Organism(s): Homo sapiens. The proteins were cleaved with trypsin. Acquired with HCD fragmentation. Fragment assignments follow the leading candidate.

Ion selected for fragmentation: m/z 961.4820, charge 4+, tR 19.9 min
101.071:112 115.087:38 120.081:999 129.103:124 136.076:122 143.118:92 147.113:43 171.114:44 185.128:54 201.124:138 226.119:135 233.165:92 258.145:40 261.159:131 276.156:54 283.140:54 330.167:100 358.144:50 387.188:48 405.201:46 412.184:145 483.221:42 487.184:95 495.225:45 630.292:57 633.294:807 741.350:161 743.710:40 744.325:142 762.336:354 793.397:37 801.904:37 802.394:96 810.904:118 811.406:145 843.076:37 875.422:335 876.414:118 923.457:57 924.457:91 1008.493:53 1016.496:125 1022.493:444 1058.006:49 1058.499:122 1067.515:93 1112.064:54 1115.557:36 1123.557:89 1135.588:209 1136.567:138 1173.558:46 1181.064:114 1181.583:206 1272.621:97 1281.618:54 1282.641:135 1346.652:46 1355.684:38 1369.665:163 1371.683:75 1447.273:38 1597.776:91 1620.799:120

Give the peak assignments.
y1 +K 147.11; y2 +E 276.16; y3 +E 405.20; y5 +PM 633.29; y6 +E 762.34; y7 +L 875.42; y8 +F 1022.49; y9 +L 1135.59; y10 +F 1282.64; y11 +S 1369.67; y13 +DI 1597.78; y19++ 1112.06; b3 +GPQ 283.14; b4 +E 412.18; b5 +A 483.22; b6 +F 630.29; b15 1620.80; b15++ 810.90; b17++ +PQ 923.46; b19++ +GE 1016.50; b21++ +TL 1123.56; b22++ +D 1181.06; y1-H2O 129.10; y2-H2O 258.15; y3-H2O 387.19; y6-H2O 744.33; b11-H2O 1173.56; b15-H2O++ 801.90; b15-NH3++ 802.39; b20-H2O++ 1058.01; b20-NH3++ 1058.50; b24-NH3++ 1272.62; IS internal 201.12; PQ internal 226.12; FL-CO internal 233.17; FL internal 261.16; DLT internal 330.17; EPM internal 358.14; EPME internal 487.18; Q immonium 101.07; F immonium 120.08; b15++ isotope 811.41

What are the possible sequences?
GPQEAFPVHLDLTTNPQGETLDISFLFLEPMEEK (99%)